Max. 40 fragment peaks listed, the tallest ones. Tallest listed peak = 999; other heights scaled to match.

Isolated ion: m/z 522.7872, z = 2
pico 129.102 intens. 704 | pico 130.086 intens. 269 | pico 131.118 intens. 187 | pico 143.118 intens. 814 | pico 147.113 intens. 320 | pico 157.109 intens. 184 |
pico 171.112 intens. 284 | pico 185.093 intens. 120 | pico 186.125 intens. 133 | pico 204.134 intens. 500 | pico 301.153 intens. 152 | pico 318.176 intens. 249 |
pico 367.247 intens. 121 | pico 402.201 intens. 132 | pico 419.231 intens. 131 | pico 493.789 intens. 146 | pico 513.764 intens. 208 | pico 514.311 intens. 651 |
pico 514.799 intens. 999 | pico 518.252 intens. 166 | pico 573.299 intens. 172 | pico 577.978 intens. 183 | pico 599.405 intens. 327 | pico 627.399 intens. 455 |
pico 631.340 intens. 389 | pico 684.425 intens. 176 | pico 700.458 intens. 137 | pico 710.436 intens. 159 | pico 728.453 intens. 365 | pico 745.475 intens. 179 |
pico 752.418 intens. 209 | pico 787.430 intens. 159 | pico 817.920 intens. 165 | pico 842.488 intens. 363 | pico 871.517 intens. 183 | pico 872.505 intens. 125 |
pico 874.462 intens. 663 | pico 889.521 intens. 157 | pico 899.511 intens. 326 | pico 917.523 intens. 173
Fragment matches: 147.113 y1 +K, 518.252 y5, 631.340 y6 +L, 787.430 y8 +GV, 874.462 y9 +S, 171.112 b2 +AV, 129.102 y1-H2O, 130.086 y1-NH3, 143.118 a2
Possible identities:
1) AVSGVLNDAAK, probability 0.99
PTMs: none; Formula: C44H77N13O16; Cleavages seen: 5 of 10; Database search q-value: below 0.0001; Source protein: Uncharacterized protein (Amuc_1411, B2UKW1); Position in protein: 71-81; Taxon: Akkermansia muciniphila; Order not shown by the fragments: A1-V2, G4-V5, N7-A10
Likely interfering peptide: RPIFITNGK, charge 2, m/z 523.31; its peaks: 204.134 y2, 318.176 y3, 367.247 b3, 514.311 b4, 627.399 b5, 842.488 b7, 899.511 b8

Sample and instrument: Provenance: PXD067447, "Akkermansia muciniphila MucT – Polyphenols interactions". The sample originates from Akkermansia muciniphila ATCC BAA-835. Experimental condition: strain: MucT (ATCC BAA-835); material: cells; medium: basal medium; treatment: vehicle control; time: 21 h. Cleavage enzyme: trypsin. How were the spectra acquired? On Orbitrap Exploris 480, using HCD.